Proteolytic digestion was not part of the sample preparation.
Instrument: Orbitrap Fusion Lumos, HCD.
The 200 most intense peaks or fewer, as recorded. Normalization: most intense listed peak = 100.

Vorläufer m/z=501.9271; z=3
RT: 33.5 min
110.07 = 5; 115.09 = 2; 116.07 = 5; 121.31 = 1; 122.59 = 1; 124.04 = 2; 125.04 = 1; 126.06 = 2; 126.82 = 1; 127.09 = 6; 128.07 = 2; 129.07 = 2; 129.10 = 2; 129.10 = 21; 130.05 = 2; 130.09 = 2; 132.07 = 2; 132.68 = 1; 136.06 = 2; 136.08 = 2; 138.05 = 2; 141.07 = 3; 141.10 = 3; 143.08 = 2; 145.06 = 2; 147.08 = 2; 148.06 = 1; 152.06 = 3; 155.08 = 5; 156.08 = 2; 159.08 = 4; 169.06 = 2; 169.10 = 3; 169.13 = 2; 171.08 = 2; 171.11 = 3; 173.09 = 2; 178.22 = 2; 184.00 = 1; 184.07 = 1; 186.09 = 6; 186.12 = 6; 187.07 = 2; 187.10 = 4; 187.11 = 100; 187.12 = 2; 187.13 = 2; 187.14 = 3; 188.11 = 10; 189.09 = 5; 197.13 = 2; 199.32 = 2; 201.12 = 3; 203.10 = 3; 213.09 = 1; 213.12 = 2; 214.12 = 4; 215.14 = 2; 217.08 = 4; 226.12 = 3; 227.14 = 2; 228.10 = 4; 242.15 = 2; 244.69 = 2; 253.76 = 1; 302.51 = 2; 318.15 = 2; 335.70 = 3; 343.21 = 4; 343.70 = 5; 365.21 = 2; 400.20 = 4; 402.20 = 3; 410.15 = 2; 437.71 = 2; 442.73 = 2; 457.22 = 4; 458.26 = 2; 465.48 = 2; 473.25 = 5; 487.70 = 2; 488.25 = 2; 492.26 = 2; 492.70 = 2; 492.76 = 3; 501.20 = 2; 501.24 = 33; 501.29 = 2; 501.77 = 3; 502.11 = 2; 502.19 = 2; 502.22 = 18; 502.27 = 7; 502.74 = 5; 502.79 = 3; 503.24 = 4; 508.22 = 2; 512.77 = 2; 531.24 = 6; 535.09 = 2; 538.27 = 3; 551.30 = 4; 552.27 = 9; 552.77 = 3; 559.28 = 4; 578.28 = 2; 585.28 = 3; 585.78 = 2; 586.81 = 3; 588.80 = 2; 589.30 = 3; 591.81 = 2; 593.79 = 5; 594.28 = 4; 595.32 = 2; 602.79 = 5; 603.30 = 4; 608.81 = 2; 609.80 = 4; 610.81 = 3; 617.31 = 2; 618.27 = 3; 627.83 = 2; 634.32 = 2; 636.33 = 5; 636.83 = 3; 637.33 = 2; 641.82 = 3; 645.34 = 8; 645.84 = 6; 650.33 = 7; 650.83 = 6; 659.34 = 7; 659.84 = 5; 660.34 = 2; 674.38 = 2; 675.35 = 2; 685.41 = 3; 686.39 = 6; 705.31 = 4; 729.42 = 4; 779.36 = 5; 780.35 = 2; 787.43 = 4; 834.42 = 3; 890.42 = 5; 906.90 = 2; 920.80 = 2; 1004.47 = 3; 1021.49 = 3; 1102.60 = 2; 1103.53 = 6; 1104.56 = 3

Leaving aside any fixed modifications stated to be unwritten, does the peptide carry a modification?
Nope.

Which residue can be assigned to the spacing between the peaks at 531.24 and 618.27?
Measured gap 87.03 versus residue mass 87.03: a match to serine (S).

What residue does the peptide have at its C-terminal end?
A = alanine.

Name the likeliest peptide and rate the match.
SEKGESSGKNVTLPA (0.99)

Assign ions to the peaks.
y2 (187.11); b2 (217.08); b3 2+ (173.09); b4 (402.20); b5 (531.24); b6 (618.27); b7 (705.31); b9 (890.42); b10 (1004.47); b11 (1103.53); b11 2+ (552.27); b12 2+ (602.79); b13 2+ (659.34); y2-H2O (169.10); b12-H2O 2+ (593.79); b13-H2O 2+ (650.33); a2 (189.09); b11 2+ isotope (552.77); b12 2+ isotope (603.30); b13-H2O 2+ isotope (650.83); b13 2+ isotope (659.84); b13 2+ 2nd isotope (660.34)

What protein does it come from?
Large ribosomal subunit protein uL4 (RPL4, P36578), residues 12 to 26.

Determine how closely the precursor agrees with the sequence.
The m/z calculates to 501.9265, so the error is +1.2 ppm.

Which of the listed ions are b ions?
b2, b3, b4, b5, b6, b7, b9, b10, b11, b12 and b13.

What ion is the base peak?
m/z 187.11 represents y2, namely the last 2 residues (PA), charge 1+.